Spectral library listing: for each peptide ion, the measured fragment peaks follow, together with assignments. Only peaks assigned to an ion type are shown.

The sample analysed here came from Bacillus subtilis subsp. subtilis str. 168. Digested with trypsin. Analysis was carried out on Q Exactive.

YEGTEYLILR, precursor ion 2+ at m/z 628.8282
{102.056, 42} [imm. E]
{136.076, 999} [imm. Y]
{175.120, 84} [y1]
{265.118, 536} [a2]
{288.201, 43} [y2]
{293.113, 89} [b2]
{514.372, 40} [y4]
{677.438, 49} [y5]
{964.542, 384} [y8]
{1093.589, 61} [y9]
Probability correct: 99%

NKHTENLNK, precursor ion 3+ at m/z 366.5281
{102.056, 69} [imm. E]
{110.072, 150} [imm. H]
{129.103, 999} [y1-H2O]
{130.087, 307} [y1-NH3]
{147.113, 301} [y1]
{190.605, 49} [b3^2]
{225.136, 40} [b2-H2O]
{243.146, 60} [b2]
{244.130, 95} [y2-NH3]
{261.156, 231} [y2]
{354.160, 77} [b6-NH3^2]
{360.854, 75} [p-NH3^3]
{362.195, 70} [b3-H2O]
{363.181, 45} [b3-NH3]
{374.240, 103} [y3]
{380.204, 40} [b3]
{428.221, 60} [y7^2]
{471.259, 31} [y4-NH3]
{488.288, 121} [y4]
{492.265, 35} [y8^2]
{593.271, 31} [b5-NH3]
{617.332, 41} [y5]
{706.331, 27} [b6-H2O]
{707.312, 44} [b6-NH3]
{718.373, 35} [y6]
{724.338, 46} [b6]
{837.422, 86} [b7]
Probability correct: 99%

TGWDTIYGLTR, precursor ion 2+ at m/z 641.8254
{136.076, 807} [imm. Y]
{159.077, 300} [b2]
{159.092, 999} [imm. W]
{175.119, 293} [y1]
{446.275, 219} [y4]
{609.331, 348} [y5]
{722.418, 135} [y6]
{823.467, 259} [y7]
{938.488, 286} [y8]
Probability correct: 99%

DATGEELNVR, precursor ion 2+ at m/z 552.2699
{102.056, 74} [imm. E]
{158.092, 27} [y1-NH3]
{159.077, 999} [a2]
{169.061, 24} [b2-H2O]
{173.092, 39} [int(AT)]
{175.119, 324} [y1]
{187.072, 658} [b2]
{259.092, 35} [int(EE)]
{270.108, 147} [b3-H2O]
{274.188, 115} [y2]
{288.119, 218} [b3]
{316.113, 29} [int(GEE)]
{327.131, 83} [b4-H2O]
{345.141, 20} [b4]
{371.204, 51} [y3-NH3]
{388.230, 238} [y3]
{417.160, 30} [int(TGEE)]
{450.231, 42} [y8-H2O^2]
{456.172, 20} [b5-H2O]
{459.238, 18} [y8^2]
{485.751, 21} [y9-H2O^2]
{501.314, 408} [y4]
{612.343, 42} [y5-H2O]
{630.357, 554} [y5]
{741.392, 29} [y6-H2O]
{759.400, 320} [y6]
{798.413, 57} [y7-H2O]
{816.422, 955} [y7]
{899.452, 25} [y8-H2O]
{917.469, 352} [y8]
Probability correct: 99%

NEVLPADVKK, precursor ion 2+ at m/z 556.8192
{129.103, 250} [y1-H2O]
{147.112, 145} [y1]
{216.098, 446} [a2]
{226.082, 223} [b2-H2O]
{244.092, 999} [b2]
{275.208, 126} [y2]
{284.124, 146} [int(PAD)]
{343.162, 390} [b3]
{657.393, 427} [y6]
{770.477, 288} [y7]
{869.555, 224} [y8]
Probability correct: 99%

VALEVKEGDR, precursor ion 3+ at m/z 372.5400
{102.055, 165} [imm. E]
{112.087, 95} [imm. R-NH3]
{143.118, 806} [a2]
{158.093, 65} [y1-NH3]
{171.113, 375} [b2]
{175.119, 999} [y1]
{302.655, 132} [y5^2]
{314.172, 338} [int(ALE)]
{347.167, 498} [y3]
{352.189, 175} [y6^2]
{473.253, 183} [y8^2]
{476.211, 883} [y4]
{604.305, 970} [y5]
{703.373, 798} [y6]
{814.405, 367} [y7-H2O]
{832.416, 634} [y7]
{1016.538, 347} [y9]
Probability correct: 99%